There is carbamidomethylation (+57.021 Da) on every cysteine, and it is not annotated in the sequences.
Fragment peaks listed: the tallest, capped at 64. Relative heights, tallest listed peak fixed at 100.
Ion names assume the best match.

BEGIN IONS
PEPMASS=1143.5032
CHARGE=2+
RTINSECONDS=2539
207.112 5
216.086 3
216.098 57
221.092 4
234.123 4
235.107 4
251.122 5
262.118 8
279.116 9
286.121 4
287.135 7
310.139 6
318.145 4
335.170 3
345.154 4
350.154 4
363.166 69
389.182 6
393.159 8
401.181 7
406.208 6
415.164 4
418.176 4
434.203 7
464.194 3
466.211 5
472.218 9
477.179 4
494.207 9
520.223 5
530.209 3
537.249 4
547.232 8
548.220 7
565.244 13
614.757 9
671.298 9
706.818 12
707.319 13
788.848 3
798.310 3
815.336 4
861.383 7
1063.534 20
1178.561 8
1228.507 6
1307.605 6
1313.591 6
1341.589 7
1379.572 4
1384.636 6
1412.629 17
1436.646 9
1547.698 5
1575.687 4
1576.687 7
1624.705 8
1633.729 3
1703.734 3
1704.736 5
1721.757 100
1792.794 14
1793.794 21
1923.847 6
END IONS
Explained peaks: 310.139 y3 +YGA, 1063.534 y10, 1178.561 y11 +D, 1307.605 y12 +E, 1436.646 y13 +E, 1624.705 y15 +GM, 1721.757 y16 +P, 861.383 y16^2, 1792.794 y17 +A, 1923.847 y18 +M, 216.098 b2 +TN, 363.166 b3 +F, 494.207 b4 +M, 565.244 b5 +A, 1379.572 b12, 1704.736 y16-NH3, 345.154 b3-H2O, 477.179 b4-NH3, 547.232 b5-H2O, 548.220 b5-NH3, 335.170 a3, 466.211 a4, 537.249 a5, 207.112 internal-AY-CO, 221.092 internal-YG, 234.123 internal-NF-CO, 235.107 internal-AY, 251.122 internal-FM-CO, 262.118 internal-NF, 279.116 internal-FM, 286.121 internal-PGM, 350.154 internal-FMA, 393.159 internal-NFM, 415.164 internal-PGME, 464.194 internal-NFMA, 1793.794 y17 isotope
Proposed peptide: TNFMAPGMEEDRPMGQIAYGA (near certain, 99%)
PTMs: none
Theoretical neutral mass: 2284.9915 Da
Precursor mass error: +0.1 ppm
Intensity explained: 72%
Bonds covered: 11 of 20
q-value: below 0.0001
Protein: NADH-ubiquinone oxidoreductase 78 kDa subunit, mitochondrial (CTHT_0005960, G0RYA1)
Organism: Chaetomium thermophilum
Neutral mass: 2284.992 Da
Residues the ladder does not order: T1-N2, G7-M8, P13-A18, Y19-A21

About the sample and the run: Species sampled: Thermochaetoides thermophila. Mitochondrial complex I was purified from the thermophilic fungus Chaetomium thermophilum for a cryo-EM structure study. A single proteomic run checks the protein composition of the purified complex. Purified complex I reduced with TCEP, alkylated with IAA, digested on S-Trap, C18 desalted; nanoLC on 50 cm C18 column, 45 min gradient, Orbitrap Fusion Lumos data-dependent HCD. Recorded for this sample: material: purified mitochondrial complex I. Cleaved with trypsin. For these measurements the instrument was Orbitrap Fusion Lumos and fragmentation was done by HCD.